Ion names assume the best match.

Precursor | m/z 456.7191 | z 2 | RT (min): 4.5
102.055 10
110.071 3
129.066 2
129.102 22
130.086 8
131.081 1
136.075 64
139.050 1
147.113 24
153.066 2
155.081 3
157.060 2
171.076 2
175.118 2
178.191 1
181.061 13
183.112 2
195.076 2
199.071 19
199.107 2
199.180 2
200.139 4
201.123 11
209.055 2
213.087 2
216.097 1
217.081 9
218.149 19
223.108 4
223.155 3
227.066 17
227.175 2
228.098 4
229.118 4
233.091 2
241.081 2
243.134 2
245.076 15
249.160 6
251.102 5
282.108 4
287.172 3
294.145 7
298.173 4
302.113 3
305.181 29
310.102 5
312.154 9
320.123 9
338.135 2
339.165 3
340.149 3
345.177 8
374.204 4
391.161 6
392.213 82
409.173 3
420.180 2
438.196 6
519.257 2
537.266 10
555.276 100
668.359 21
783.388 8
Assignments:
y1+ 147.11
y2+ 218.15
y3+ 305.18
y4+ 392.21
y5+ 555.28
y6+ 668.36
y7+ 783.39
b2+ 245.08
y1-H2O+ 129.10
y1-NH3+ 130.09
y2-H2O+ 200.14
y2-NH3+ 201.12
y3-H2O+ 287.17
y4-H2O+ 374.20
y5-H2O+ 537.27
b2-H2O+ 227.07
b3-H2O+ 340.15
a1+ 102.06
a2+ 217.08
internal YS-CO 223.11
internal DI 229.12
internal YS-H2O 233.09
internal YS 251.10
internal YSS-H2O 320.12
internal YSS 338.14
internal YSSA 409.17
imm Y 136.08
Peptide call: EDIYSSAK, 99%
Modified residues: none; Calculated monoisotopic mass: 911.4236 Da; Precursor error: +0.0 ppm; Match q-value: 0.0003; Observed mass: 911.424 Da; Order not shown by the fragments: none

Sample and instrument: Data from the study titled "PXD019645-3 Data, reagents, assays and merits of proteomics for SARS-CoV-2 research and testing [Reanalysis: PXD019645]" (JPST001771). Experimental condition: material: cells. Digested with trypsin. Which instrument? Orbitrap Fusion Lumos.